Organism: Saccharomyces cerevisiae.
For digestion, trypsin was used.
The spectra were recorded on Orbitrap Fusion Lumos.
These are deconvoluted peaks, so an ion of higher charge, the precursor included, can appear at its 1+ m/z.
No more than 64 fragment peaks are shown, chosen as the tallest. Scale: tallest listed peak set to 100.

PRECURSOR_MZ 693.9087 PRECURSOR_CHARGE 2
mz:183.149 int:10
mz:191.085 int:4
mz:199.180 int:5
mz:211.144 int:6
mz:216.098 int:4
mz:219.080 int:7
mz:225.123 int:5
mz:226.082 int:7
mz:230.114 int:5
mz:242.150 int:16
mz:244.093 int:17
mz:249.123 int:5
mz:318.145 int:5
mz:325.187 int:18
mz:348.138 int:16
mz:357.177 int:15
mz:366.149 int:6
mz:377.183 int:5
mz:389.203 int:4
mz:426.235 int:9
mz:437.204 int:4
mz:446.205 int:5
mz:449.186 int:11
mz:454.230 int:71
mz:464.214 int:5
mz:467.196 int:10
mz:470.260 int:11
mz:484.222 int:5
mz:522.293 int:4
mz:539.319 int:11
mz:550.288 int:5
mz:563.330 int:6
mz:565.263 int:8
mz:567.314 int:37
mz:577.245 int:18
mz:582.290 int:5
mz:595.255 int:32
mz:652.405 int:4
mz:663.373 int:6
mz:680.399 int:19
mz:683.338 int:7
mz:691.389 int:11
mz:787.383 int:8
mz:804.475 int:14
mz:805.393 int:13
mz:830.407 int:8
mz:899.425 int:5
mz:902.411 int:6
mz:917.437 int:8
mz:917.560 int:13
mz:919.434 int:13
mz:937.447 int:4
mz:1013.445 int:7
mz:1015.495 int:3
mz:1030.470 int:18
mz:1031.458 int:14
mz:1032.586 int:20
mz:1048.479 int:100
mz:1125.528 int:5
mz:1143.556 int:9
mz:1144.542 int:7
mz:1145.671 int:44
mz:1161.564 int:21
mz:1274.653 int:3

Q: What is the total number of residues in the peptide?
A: The peptide has 11 residues.

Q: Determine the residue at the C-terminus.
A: Arginine, written R.

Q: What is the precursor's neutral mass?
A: In daltons, 1385.803, from (m/z − 1.00728) × 2.

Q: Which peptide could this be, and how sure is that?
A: LQLDLLQFIQR - secure, 99%

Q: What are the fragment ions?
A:
225.123  b2-NH3
242.150  b2
470.260  b4
563.330  y4
691.389  y5
804.475  y6
917.560  y7
1032.586  y8
1145.671  y9

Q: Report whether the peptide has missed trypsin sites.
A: No missed sites.